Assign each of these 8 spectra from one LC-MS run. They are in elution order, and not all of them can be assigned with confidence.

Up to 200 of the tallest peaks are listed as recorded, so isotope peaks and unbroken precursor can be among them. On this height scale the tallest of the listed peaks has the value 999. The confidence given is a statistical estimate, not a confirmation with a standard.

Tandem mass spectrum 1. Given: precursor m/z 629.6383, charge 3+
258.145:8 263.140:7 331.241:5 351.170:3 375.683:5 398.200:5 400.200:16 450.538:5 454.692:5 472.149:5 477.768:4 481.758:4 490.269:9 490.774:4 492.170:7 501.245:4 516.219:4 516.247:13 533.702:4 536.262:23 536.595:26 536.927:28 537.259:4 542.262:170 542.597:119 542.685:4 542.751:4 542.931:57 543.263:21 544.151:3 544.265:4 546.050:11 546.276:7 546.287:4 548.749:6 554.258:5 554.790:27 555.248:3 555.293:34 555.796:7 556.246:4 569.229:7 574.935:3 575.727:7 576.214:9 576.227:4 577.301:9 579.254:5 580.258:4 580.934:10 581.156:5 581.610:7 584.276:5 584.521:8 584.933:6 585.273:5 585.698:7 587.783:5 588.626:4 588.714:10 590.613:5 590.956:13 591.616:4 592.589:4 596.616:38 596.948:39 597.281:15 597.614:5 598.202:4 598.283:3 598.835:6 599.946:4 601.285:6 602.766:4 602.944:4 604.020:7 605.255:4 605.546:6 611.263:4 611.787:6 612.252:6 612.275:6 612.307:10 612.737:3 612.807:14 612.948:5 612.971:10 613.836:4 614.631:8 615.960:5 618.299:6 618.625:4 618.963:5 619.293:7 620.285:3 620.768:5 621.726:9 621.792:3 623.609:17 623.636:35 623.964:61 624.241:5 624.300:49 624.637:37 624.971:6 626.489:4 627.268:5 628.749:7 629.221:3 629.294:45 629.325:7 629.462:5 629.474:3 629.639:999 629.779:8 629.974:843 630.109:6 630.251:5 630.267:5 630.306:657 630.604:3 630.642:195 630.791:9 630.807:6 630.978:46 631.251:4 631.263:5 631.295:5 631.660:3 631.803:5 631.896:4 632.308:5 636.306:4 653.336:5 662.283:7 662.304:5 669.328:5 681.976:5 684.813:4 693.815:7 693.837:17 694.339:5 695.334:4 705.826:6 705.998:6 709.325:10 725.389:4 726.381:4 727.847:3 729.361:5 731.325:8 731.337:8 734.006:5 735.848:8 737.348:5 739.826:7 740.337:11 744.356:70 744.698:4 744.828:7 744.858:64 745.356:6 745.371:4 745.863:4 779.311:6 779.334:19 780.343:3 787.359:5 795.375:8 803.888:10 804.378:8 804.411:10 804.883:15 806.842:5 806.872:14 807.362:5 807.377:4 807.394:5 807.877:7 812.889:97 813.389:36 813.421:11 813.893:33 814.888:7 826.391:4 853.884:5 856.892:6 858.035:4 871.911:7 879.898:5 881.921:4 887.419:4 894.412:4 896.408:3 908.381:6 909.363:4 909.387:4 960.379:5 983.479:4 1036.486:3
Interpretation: VYHTYDEKYRQEQK
Confidence: secure
Backbone bonds with an ion: 9 of 13
Assigned peaks: 629.639 prec^3, 629.974 prec^3+i, 542.262 y12^3, 542.597 y12^3+i, 812.889 y12^2, 744.356 y11^2, 744.858 y11^2+i, 623.964 prec-NH3^3, 542.931 y12^3+2i, 624.300 prec-NH3^3+i, 596.948 y13^3+i, 596.616 y13^3, 624.637 prec-NH3^3+2i, 813.389 y12^2+i, 623.636 prec-H2O^3, 555.293 y8^2+i, 813.893 y12^2+2i, 554.790 y8^2, 543.263 y12^3+3i, 779.334 b6, 693.837 y10^2, 400.200 b3, 804.883 y12-NH3^2+i, 597.281 y13^3+2i, 612.807 y9^2+i, 806.872 b12^2, 803.888 y12-H2O^2, 612.307 y9^2, 490.269 y7^2, 735.848 y11-NH3^2, 258.145 y2-NH3, 804.378 y12-NH3^2, 807.877 b12^2+2i, 546.276 y8-NH3^2, 555.796 y8^2+2i, 263.140 b2, 624.971 prec-NH3^3+3i, 908.381 b7, 745.356 y11^2+2i, 597.614 y13^3+3i, 454.692 b7^2, 694.339 y10^2+i, 481.758 y7-NH3^2, 501.245 b4, 745.863 y11^2+3i, 490.774 y7^2+i, 894.412 y13^2, 807.377 b12^2+i, 909.387 b7+i, 1036.486 b8, 780.343 b6+i

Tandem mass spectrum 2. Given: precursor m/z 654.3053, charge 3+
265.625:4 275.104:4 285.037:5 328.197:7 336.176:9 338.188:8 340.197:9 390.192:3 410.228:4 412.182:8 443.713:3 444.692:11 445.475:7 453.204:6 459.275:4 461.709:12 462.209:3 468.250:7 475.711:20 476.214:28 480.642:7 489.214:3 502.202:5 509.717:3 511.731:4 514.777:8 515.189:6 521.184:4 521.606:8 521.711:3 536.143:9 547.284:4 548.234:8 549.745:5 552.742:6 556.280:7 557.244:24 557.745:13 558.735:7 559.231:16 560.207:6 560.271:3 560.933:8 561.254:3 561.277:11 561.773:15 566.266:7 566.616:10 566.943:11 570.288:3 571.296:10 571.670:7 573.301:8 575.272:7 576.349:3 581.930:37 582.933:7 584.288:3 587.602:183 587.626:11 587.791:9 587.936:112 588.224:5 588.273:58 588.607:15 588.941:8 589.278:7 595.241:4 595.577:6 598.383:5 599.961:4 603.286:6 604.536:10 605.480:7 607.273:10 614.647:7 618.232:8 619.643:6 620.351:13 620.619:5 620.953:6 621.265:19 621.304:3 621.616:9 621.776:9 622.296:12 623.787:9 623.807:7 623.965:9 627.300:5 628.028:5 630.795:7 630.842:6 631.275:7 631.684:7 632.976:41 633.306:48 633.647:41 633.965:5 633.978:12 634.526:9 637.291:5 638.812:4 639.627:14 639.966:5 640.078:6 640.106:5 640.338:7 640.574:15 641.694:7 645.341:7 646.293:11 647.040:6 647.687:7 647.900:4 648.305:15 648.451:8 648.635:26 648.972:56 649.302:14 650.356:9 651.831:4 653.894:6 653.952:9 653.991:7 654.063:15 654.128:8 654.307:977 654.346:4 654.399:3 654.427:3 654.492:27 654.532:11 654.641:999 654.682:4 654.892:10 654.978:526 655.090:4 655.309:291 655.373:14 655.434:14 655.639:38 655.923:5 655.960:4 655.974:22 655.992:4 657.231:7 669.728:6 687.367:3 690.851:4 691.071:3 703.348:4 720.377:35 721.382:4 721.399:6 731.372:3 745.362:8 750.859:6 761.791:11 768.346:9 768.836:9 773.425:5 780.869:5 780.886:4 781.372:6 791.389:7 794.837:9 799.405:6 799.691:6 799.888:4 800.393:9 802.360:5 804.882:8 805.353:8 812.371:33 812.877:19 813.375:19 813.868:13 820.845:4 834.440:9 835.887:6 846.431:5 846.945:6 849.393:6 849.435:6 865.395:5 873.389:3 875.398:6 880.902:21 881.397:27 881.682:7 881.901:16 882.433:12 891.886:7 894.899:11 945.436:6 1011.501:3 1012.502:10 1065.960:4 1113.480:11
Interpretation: TVHAM[+15.9949]EHQYQFNNLGR
Confidence: probable
Backbone bonds with an ion: 8 of 15
Assigned peaks: 654.307 prec^3, 587.602 y14^3, 587.936 y14^3+i, 588.273 y14^3+2i, 648.972 prec-NH3^3+i, 633.306 prec-CH4SO^3+i, 632.976 prec-CH4SO^3, 720.377 y6, 812.371 y13^2, 881.397 y14^2+i, 648.635 prec-NH3^3, 557.244 b9^2, 880.902 y14^2, 475.711 b8^2, 621.265 b10^2, 812.877 y13^2+i, 813.375 y13^2+2i, 881.901 y14^2+2i, 561.773 y9-NH3^2, 648.305 prec-H2O^3, 588.607 y14^3+3i, 649.302 prec-NH3^3+2i, 557.745 b9^2+i, 1113.480 b9, 768.346 y12-NH3^2, 548.234 b9-H2O^2, 556.280 y5-NH3, 328.197 y3-NH3, 865.395 b14^2, 638.812 y10^2, 721.382 y6+i, 570.288 y9^2, 1011.501 y8, 621.304 b6-CH4SO

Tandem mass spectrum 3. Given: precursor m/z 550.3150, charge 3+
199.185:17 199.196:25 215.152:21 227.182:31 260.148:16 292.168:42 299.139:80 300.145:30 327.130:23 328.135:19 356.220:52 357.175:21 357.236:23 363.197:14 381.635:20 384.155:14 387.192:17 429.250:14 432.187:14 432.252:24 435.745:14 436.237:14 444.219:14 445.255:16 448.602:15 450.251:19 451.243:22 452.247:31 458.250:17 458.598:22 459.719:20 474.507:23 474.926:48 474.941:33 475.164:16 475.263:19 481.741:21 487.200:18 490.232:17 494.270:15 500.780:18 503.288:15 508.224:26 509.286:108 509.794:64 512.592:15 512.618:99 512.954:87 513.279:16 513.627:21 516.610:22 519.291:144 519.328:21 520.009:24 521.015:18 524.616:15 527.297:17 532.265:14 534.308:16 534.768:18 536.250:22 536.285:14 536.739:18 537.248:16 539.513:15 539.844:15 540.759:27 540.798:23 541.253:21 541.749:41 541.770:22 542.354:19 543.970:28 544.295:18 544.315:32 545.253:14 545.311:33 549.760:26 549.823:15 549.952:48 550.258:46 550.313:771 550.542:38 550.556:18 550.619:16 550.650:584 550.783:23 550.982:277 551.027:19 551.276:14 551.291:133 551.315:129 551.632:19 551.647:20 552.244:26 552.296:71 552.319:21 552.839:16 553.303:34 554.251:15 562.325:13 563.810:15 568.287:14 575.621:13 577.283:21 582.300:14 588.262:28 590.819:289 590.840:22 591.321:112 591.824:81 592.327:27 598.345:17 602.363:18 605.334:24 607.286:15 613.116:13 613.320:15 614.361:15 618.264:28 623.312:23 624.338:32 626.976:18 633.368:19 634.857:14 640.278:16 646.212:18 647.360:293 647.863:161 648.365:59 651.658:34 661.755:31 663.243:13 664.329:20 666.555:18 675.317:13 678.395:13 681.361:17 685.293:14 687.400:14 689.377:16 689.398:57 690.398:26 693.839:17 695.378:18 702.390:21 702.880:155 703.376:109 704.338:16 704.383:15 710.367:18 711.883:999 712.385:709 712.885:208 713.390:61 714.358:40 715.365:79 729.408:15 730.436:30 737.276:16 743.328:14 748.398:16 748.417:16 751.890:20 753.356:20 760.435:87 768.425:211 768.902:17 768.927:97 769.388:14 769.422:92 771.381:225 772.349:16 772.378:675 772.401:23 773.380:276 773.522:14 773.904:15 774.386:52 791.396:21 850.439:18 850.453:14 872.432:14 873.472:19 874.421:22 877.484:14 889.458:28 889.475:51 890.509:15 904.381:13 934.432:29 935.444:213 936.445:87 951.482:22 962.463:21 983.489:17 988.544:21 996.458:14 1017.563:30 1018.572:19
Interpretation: LIELYKEAGISKER
Confidence: secure
Backbone bonds with an ion: 10 of 13
Assigned peaks: 711.883 y12^2, 550.313 prec^3, 712.385 y12^2+i, 647.360 y11^2, 590.819 y10^2, 768.425 y13^2, 712.885 y12^2+2i, 647.863 y11^2+i, 702.880 y12-H2O^2, 519.291 y4, 591.321 y10^2+i, 703.376 y12-H2O^2+i, 509.286 b9^2, 512.618 y13^3, 768.927 y13^2+i, 769.422 y13^2+2i, 512.954 y13^3+i, 760.435 y7, 591.824 y10^2+2i, 713.390 y12^2+3i, 648.365 y11^2+2i, 689.398 y6, 356.220 b3, 889.475 y8, 474.926 y12^3, 292.168 int. YK, 544.315 prec-H2O^3, 1017.563 b9, 592.327 y10^2+3i, 690.398 y6+i, 432.252 y3, 475.263 y12^3+i, 1018.572 b9+i, 500.780 b9-NH3^2, 199.185 a2, 260.148 y4^2, 445.255 b7^2, 614.361 b5-H2O, 729.408 b13-NH3^2, 582.300 y10-NH3^2, 872.432 y8-NH3, 436.237 y8-H2O^2
Apparently also in the isolation window: YYGYTGAFR, charge 2, m/z 549.26; its peaks: 384.155 b3, 551.291 y5, 714.358 y6, 771.381 y7

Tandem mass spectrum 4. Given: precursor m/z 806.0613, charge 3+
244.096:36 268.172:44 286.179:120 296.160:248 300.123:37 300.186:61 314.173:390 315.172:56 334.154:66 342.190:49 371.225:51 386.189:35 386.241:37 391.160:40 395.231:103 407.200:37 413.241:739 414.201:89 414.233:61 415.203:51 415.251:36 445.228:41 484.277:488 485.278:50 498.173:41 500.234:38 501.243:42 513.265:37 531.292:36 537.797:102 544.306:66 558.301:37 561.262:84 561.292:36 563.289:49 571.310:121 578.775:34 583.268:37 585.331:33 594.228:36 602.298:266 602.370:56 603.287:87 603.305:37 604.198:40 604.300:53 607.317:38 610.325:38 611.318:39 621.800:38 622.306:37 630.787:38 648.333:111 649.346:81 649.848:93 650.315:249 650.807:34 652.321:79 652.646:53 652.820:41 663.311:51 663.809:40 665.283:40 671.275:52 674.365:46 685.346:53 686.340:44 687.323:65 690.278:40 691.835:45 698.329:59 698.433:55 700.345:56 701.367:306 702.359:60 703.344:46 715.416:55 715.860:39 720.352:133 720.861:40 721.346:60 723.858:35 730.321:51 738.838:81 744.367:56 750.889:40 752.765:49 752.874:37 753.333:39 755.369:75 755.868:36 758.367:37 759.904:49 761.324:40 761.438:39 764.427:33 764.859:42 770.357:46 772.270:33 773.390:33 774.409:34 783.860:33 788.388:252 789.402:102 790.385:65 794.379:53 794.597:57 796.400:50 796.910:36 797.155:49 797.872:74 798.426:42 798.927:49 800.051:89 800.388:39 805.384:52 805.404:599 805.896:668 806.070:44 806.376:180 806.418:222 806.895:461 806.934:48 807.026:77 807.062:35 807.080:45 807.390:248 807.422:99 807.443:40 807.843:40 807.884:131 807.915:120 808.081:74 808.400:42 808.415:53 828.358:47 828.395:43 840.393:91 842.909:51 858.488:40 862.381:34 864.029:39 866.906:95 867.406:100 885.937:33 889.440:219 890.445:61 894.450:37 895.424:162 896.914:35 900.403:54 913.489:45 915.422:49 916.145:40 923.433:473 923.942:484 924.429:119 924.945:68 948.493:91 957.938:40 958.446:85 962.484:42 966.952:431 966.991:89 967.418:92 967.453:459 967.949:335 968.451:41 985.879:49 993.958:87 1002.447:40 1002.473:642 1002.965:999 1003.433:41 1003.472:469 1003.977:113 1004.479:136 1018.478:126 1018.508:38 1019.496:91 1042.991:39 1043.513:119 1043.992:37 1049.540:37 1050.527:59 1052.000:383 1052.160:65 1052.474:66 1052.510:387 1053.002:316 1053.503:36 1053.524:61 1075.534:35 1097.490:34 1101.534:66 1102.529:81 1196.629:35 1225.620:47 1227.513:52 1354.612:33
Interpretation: [+42.0106]-ATVVASGGDGKEQGVETSVTYYR
Confidence: secure
Backbone bonds with an ion: 14 of 22
Assigned peaks: 413.241 b4, 1002.473 y19^2, 484.277 b5, 923.942 y17^2+i, 923.433 y17^2, 967.453 y18^2+i, 966.952 y18^2, 314.173 b3, 1052.510 y20^2+i, 1052.000 y20^2, 967.949 y18^2+2i, 1053.002 y20^2+2i, 701.367 y5, 602.298 y4, 788.388 y6, 650.315 b14^2, 296.160 b3-H2O, 889.440 y7, 1018.478 y8, 571.310 b6, 286.179 a3, 395.231 b4-H2O, 414.201 int. EQGV, 800.051 prec-H2O^3, 993.958 y19-NH3^2, 958.446 y18-NH3^2, 755.369 b16-H2O^2, 1101.534 y21^2, 890.445 y7+i, 685.346 b8, 415.203 int. EQGV+i, 485.278 b5+i, 501.243 y3, 445.228 y7^2, 968.451 y18^2+3i, 957.938 y18-H2O^2, 800.388 prec-H2O^3+i, 1042.991 y20-H2O^2, 610.325 b7-H2O, 621.800 b13^2, 603.305 y4+i, 622.306 b13^2+i, 755.868 b16-H2O^2+i, 1053.503 y20^2+3i, 386.189 y6-NH3^2, 578.775 y10-H2O^2, 885.937 y16-H2O^2

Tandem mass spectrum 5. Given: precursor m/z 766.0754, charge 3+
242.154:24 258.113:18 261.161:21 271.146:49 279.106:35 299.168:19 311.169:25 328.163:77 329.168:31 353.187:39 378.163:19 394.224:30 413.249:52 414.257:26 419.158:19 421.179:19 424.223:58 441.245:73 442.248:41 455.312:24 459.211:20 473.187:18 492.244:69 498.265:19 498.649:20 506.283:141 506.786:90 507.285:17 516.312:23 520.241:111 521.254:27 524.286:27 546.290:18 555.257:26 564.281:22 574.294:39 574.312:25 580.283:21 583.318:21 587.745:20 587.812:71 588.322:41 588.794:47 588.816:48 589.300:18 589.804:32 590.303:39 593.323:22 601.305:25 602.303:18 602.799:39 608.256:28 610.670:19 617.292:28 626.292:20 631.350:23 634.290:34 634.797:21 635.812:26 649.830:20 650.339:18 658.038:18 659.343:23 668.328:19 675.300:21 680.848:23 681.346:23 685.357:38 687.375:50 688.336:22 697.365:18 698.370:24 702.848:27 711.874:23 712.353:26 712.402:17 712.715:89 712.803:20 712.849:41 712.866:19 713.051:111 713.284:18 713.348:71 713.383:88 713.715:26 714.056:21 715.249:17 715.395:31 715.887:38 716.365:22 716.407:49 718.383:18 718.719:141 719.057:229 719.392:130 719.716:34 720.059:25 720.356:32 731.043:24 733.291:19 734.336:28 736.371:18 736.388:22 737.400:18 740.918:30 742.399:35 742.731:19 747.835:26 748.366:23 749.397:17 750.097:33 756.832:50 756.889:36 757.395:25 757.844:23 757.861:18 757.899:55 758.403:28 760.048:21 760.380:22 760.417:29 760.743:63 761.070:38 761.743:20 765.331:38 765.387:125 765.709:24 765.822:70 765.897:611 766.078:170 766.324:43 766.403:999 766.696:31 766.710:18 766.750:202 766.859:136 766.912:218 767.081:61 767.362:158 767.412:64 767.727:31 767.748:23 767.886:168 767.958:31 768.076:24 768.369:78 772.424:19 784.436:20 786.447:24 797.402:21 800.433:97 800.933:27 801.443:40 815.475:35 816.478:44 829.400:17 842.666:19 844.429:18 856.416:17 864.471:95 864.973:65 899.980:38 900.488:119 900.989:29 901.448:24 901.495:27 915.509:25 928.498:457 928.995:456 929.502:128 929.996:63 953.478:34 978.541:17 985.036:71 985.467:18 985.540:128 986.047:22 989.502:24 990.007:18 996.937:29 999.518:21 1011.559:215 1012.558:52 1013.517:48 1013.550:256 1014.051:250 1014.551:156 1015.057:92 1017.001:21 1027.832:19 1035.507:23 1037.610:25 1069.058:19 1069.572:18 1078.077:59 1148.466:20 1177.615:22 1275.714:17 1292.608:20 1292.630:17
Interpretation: AAQGLGAQGLLLSRENEDQVVK
Confidence: probable
Backbone bonds with an ion: 9 of 21
Assigned peaks: 928.498 y17^2, 928.995 y17^2+i, 1013.550 y19^2, 1014.051 y19^2+i, 719.057 y20^3+i, 766.078 prec^3, 1014.551 y19^2+2i, 718.719 y20^3, 719.392 y20^3+2i, 985.540 y18^2+i, 929.502 y17^2+2i, 800.433 y14^2, 864.471 y15^2, 1015.057 y19^2+3i, 328.163 b4, 441.245 b5, 985.036 y18^2, 864.973 y15^2+i, 929.996 y17^2+3i, 424.223 b5-NH3, 413.249 a5, 442.248 b5+i, 899.980 y16^2, 742.399 y21^3, 329.168 b4+i, 715.395 y12^2, 760.417 prec-NH3^3, 800.933 y14^2+i, 414.257 a5+i, 736.388 b9-H2O, 986.047 y18^2+2i, 649.830 y11-H2O^2, 498.265 b6, 1069.058 y20-NH3^2, 742.731 y21^3+i, 697.365 b8

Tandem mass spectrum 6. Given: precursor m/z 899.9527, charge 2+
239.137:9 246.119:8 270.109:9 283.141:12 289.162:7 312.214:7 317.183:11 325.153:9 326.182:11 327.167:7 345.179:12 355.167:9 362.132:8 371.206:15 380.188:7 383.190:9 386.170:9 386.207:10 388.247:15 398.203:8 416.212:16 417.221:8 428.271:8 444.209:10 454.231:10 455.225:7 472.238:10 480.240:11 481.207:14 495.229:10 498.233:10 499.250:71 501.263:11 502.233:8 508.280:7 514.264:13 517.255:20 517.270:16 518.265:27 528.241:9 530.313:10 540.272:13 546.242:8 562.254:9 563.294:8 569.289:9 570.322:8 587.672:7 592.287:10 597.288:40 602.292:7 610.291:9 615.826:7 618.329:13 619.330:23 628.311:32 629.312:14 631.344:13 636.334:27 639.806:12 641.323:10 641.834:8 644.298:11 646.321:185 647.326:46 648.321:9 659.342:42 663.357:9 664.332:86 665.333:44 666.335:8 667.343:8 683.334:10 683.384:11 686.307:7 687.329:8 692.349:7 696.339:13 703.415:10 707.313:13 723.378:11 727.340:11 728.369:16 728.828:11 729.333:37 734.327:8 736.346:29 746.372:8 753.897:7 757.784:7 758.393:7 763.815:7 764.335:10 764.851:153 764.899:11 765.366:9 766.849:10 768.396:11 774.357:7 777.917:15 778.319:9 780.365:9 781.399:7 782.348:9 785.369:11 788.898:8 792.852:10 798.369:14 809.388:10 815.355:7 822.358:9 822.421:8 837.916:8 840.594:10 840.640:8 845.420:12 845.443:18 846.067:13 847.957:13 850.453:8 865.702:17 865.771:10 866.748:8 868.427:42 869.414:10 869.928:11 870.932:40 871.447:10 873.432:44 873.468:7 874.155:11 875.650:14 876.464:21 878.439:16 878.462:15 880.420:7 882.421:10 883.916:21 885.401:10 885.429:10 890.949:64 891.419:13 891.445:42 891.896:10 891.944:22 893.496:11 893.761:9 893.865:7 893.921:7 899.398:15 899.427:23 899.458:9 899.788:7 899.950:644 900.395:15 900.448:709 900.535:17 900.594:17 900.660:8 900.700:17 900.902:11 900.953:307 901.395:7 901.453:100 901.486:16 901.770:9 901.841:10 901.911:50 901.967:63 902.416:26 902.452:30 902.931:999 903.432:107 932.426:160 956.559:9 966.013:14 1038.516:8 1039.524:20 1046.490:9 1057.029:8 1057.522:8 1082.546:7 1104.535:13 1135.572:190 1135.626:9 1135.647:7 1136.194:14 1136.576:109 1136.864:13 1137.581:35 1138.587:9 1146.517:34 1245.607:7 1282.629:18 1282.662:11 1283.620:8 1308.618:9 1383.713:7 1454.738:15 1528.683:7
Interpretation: TGSVATFPGLSNAYSQAK
Confidence: probable
Backbone bonds with an ion: 7 of 17
Assigned peaks: 900.448 prec^2+i, 899.950 prec^2, 1135.572 y11, 646.321 b7-H2O, 664.332 b7, 499.250 b6-H2O, 890.949 prec-H2O^2, 647.326 b7-H2O+i, 665.333 b7+i, 868.427 y8, 891.445 prec-H2O^2+i, 636.334 a7, 891.944 prec-H2O^2+2i, 517.255 b6, 1282.629 y12, 416.212 b5, 1454.738 y14, 345.179 b4, 768.396 y15-H2O^2, 317.183 a4, 683.334 y13-H2O^2, 398.203 b5-H2O, 666.335 b7+2i, 1038.516 y10, 641.834 y12^2, 327.167 b4-H2O, 781.399 y7, 692.349 y13^2, 1383.713 y13

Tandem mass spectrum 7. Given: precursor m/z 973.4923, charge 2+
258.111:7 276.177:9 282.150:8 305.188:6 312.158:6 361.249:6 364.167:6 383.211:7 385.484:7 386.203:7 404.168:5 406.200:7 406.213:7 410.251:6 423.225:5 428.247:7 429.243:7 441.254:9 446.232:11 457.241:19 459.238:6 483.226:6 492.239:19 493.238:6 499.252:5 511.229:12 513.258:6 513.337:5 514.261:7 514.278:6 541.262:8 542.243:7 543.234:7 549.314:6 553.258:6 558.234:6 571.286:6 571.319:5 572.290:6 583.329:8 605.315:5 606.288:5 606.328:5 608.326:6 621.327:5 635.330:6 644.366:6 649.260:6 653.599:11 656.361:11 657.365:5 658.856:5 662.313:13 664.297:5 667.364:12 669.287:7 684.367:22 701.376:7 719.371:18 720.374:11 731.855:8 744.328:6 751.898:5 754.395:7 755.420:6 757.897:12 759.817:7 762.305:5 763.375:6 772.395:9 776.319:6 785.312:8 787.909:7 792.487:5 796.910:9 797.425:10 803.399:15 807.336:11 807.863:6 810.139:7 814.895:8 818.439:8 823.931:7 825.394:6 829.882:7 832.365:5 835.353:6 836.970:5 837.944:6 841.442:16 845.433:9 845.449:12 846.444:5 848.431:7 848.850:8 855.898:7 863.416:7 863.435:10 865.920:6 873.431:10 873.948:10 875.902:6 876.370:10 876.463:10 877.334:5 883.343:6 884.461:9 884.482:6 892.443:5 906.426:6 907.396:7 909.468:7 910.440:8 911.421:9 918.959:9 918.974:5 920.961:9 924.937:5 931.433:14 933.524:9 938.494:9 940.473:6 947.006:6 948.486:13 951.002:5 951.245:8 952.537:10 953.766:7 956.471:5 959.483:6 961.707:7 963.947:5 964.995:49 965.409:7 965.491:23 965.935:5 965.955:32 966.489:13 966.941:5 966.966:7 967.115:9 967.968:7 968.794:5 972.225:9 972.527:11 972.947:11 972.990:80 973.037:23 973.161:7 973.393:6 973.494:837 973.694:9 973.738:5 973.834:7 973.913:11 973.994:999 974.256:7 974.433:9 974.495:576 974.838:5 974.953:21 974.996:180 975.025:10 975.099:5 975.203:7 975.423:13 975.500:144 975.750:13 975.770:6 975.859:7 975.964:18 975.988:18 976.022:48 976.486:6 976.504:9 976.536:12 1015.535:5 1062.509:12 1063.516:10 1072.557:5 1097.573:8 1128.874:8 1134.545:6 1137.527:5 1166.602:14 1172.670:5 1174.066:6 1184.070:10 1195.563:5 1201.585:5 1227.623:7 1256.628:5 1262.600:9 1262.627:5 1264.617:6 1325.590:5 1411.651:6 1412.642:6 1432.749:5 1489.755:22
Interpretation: GAGASLGGLSIDDINLSETR
Confidence: probable
Backbone bonds with an ion: 10 of 19
Assigned peaks: 973.494 prec^2, 964.995 prec-NH3^2, 965.491 prec-NH3^2+i, 1489.755 y14, 684.367 b9, 492.239 y4, 457.241 b6, 719.371 y6, 1062.509 y9, 720.374 y6+i, 1063.516 y9+i, 845.433 y16^2, 909.468 y18^2, 514.261 b7, 429.243 a6, 1227.623 b14, 493.238 y4+i, 884.482 b11, 571.286 b8, 1432.749 y13, 605.315 y5, 1262.627 y11

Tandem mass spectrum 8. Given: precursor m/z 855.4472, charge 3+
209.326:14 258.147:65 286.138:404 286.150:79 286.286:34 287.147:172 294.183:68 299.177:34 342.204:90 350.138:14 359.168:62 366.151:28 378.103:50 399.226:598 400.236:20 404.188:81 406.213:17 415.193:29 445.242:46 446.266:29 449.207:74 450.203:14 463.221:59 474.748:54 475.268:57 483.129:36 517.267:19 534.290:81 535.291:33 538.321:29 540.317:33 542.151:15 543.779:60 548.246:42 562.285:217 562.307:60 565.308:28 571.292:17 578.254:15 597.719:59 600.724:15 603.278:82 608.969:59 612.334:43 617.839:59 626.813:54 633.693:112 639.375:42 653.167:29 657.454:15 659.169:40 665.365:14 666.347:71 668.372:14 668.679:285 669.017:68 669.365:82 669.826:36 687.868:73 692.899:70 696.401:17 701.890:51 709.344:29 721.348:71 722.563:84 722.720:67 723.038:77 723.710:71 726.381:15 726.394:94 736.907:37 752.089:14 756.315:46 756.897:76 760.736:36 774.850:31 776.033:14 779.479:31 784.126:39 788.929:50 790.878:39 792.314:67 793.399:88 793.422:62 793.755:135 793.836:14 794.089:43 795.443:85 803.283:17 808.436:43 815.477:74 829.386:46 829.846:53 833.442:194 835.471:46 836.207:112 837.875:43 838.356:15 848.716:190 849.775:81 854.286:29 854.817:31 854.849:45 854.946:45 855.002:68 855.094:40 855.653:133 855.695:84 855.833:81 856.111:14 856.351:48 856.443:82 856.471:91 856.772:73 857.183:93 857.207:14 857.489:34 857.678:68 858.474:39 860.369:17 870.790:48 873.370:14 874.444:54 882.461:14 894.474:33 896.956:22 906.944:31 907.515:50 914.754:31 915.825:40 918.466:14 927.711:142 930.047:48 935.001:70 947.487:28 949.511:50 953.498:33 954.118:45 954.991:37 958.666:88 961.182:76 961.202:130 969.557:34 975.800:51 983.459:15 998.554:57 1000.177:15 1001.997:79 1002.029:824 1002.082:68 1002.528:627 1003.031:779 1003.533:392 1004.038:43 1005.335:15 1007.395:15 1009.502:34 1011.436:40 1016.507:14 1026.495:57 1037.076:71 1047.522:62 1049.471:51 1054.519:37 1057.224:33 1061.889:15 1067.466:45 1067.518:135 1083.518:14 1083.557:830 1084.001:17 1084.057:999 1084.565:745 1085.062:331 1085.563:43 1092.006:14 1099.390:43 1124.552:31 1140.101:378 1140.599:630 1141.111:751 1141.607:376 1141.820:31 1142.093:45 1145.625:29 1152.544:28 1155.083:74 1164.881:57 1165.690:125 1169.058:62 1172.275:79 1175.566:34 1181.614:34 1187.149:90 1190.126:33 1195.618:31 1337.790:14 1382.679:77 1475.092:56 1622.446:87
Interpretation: DAVIYPILVEFTREVEEETGVR
Confidence: uncertain
Assigned peaks: 1084.057 y18^2+i, 1083.557 y18^2, 1002.029 y17^2, 1003.031 y17^2+2i, 1141.111 y19^2+2i, 1084.565 y18^2+2i, 1140.599 y19^2+i, 1002.528 y17^2+i, 399.226 b4, 286.138 b3, 1003.533 y17^2+3i, 1140.101 y19^2, 1141.607 y19^2+3i, 1085.062 y18^2+3i, 562.285 b5, 793.755 y20^3+i, 342.204 int. LVE, 534.290 a5, 849.775 prec-NH3^3, 258.147 a3, 793.422 y20^3, 794.089 y20^3+2i, 790.878 y13^2, 535.291 a5+i, 953.498 y16^2, 1195.618 b21^2, 896.956 y15^2, 918.466 y8

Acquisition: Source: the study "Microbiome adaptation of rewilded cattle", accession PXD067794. Taxonomy: Bos taurus. The sample: material: feces; setting: rewilded free-ranging herd, forest and coastal foraging; extract: microbial cell protein, in-gel tryptic digest. Cleavage enzyme: trypsin. Analysis was carried out on timsTOF Pro.